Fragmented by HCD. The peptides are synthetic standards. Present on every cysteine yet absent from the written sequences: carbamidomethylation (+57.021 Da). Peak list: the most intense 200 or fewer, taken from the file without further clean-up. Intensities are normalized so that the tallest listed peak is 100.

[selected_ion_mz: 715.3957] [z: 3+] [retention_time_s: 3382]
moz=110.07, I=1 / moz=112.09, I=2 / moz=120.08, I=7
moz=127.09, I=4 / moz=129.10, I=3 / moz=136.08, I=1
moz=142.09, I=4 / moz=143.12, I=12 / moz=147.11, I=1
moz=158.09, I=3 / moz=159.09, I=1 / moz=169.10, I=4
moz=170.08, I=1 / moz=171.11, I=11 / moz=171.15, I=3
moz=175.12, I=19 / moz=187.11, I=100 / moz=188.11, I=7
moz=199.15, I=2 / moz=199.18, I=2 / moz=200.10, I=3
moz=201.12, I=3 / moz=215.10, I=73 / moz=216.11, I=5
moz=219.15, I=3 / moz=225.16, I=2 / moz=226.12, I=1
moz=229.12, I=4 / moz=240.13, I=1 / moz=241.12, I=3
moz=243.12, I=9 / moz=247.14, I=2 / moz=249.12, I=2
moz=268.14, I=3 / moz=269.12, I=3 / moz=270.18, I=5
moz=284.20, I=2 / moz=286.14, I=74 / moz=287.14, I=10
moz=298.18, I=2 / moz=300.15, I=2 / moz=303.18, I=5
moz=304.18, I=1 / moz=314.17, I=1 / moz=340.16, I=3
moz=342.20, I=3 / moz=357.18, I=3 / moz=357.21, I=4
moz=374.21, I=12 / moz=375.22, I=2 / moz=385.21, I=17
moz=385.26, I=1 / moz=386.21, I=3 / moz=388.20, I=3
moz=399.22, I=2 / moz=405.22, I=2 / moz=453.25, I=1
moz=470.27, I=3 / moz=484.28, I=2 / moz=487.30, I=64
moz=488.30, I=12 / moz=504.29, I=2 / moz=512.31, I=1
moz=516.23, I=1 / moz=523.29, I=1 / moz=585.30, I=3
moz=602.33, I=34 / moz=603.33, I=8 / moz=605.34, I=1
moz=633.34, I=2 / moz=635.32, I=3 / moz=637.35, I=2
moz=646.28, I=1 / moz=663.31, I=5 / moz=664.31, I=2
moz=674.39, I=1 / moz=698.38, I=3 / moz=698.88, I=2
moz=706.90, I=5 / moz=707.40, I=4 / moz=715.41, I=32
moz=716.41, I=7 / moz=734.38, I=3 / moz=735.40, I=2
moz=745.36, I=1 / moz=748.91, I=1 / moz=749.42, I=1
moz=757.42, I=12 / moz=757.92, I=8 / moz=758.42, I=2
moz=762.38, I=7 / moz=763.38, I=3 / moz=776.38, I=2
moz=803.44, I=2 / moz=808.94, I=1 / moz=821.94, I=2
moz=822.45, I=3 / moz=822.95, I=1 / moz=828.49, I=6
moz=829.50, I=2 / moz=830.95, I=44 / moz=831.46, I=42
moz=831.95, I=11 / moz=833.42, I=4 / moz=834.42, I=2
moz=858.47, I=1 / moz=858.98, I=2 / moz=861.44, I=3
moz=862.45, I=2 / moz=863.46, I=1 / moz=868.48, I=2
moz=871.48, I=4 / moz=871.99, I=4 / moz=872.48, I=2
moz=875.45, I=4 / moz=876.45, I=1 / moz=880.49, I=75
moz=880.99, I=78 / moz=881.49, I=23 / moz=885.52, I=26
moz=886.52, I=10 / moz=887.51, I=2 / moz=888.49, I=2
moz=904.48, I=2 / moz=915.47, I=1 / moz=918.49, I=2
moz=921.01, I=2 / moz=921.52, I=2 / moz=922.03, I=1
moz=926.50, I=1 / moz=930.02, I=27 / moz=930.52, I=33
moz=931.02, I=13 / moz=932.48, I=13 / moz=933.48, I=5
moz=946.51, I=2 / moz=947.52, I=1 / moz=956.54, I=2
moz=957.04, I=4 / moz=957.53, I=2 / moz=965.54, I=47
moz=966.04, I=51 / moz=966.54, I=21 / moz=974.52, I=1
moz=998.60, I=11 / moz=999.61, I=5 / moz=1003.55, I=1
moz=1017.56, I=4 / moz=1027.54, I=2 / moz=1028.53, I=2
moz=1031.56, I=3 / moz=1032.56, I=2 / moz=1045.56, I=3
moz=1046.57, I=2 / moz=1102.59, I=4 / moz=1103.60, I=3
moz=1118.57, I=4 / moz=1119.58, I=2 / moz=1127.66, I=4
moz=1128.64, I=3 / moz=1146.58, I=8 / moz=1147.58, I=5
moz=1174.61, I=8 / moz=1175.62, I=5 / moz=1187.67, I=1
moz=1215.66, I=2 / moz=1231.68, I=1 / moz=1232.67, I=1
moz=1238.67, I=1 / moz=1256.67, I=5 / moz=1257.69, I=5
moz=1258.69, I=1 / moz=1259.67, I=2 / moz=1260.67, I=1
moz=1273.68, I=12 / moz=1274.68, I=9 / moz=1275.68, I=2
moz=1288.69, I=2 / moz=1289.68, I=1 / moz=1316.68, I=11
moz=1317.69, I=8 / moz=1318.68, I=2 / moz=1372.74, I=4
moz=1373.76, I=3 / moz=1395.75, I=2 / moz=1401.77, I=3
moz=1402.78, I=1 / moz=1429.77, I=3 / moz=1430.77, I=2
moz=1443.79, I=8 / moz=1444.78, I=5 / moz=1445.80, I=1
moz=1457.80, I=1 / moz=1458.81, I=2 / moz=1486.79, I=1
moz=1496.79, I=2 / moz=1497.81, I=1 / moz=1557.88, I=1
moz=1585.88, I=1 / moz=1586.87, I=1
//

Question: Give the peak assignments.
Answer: 112.09 imm R-NH3, 120.08 imm F, 143.12 VA-CO internal, 158.09 y1-NH3, 171.11 VA internal, 171.15 VV-CO internal, 175.12 y1, 187.11 a2, 188.11 a2 isotope, 199.15 VV internal, 200.10 AQ internal, 201.12 LD-CO internal, 215.10 b2, 216.11 b2 isotope, 219.15 VF-CO internal, 229.12 LD internal, 247.14 VF internal, 249.12 FT internal, 270.18 VAV internal, 284.20 LGL internal, 286.14 b3, 287.14 b3 isotope, 300.15 ELG internal, 303.18 y2, 304.18 y2 isotope, 342.20 LLD internal, 357.21 a4, 374.21 y3, 375.22 y3 isotope, 385.21 b4, 386.21 b4 isotope, 399.22 GLLD internal, 405.22 FTR internal, 470.27 y4-NH3, 484.28 b5, 487.30 y4, 488.30 y4 isotope, 585.30 y5-NH3, 602.33 y5, 603.33 y5 isotope, 698.38 y6-NH3, 757.42 y13++, 757.92 y13++ isotope, 758.42 y13++ 2nd isotope, 821.94 y14-H2O++, 822.45 y14-H2O++ isotope, 822.95 y14-H2O++ 2nd isotope, 828.49 y7, 829.50 y7 isotope, 830.95 y14++, 831.46 y14++ isotope, 831.95 y14++ 2nd isotope, 868.48 y8-NH3, 871.48 b8-NH3, 872.48 b8-NH3 isotope, 880.49 y15++, 880.99 y15++ isotope, 881.49 y15++ 2nd isotope, 885.52 y8, 886.52 y8 isotope, 888.49 b8, 921.01 y16-H2O++, 921.52 y16-H2O++ isotope, 930.02 y16++, 930.52 y16++ isotope, 931.02 y16++ 2nd isotope, 956.54 y17-H2O++, 957.04 y17-H2O++ isotope, 957.53 y17-H2O++ 2nd isotope, 965.54 y17++, 966.04 y17++ isotope, 966.54 y17++ 2nd isotope, 998.60 y9, 1146.58 b10, 1147.58 b10 isotope, 1238.67 y11-H2O, 1259.67 b11, 1260.67 b11 isotope, 1288.69 a12, 1316.68 b12, 1317.69 b12 isotope, 1318.68 b12 2nd isotope, 1395.75 y12-NH3, 1401.77 a13, 1402.78 a13 isotope, 1429.77 b13, 1430.77 b13 isotope

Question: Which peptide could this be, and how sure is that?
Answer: DVAVVFTREELGLLDLAQR, probability 99%

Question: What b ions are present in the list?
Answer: b2, b3, b4, b5, b8, b10, b11, b12 and b13.